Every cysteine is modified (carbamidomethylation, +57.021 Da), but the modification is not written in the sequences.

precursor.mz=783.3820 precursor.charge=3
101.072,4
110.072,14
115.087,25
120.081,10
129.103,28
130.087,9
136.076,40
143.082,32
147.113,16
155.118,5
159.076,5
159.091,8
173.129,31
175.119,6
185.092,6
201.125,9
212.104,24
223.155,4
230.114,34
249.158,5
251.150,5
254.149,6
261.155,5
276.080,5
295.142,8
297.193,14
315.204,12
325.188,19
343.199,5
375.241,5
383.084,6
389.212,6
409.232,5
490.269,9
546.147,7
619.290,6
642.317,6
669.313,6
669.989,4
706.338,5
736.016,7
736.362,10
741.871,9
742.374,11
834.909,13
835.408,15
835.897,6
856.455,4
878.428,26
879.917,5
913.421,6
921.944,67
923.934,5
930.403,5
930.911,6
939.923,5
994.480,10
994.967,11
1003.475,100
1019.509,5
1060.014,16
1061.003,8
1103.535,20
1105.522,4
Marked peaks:
* 147.11 = y1
* 389.21 = y4
* 741.87 = y13++
* 834.91 = y14++
* 878.43 = y15++
* 921.94 = y16++
* 1003.48 = y17++
* 1060.01 = y18++
* 1103.54 = y19++
* 143.08 = b2
* 230.11 = b3
* 343.20 = b4
* 129.10 = y1-H2O
* 130.09 = y1-NH3
* 913.42 = y16-NH3++
* 994.97 = y17-NH3++
* 212.10 = b3-H2O
* 325.19 = b4-H2O
* 115.09 = a2
* 315.20 = a4
* 159.08 = internal-AS
* 173.13 = internal-SI-CO
* 201.13 = internal-SI
* 223.16 = internal-HL-CO
* 251.15 = internal-HL
* 101.07 = imm(Q)
* 110.07 = imm(H)
* 136.08 = imm(Y)
* 159.09 = imm(W)
* 742.37 = y13++ M+1
* 835.41 = y14++ M+1
Assignment: AASIYSSWAEEQRHLETGGQK
Match confidence: 0.99
Modifications: none | Chemical formula: C101H154N30O35 | Intensity explained: 75% | Protein match: Golgi-specific brefeldin A-resistance guanine nucleotide exchange factor 1 (GBF1, Q92538) | Protein positions: 1510-1530 | Organism: Homo sapiens | Precursor neutral mass: 2347.124 Da

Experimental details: The sample analysed here came from Homo sapiens. Sample conditions: material: cells; extract: HLA class I bound peptides (immunoprecipitation); fraction: SCX fraction 3. Fragmentation = HCD.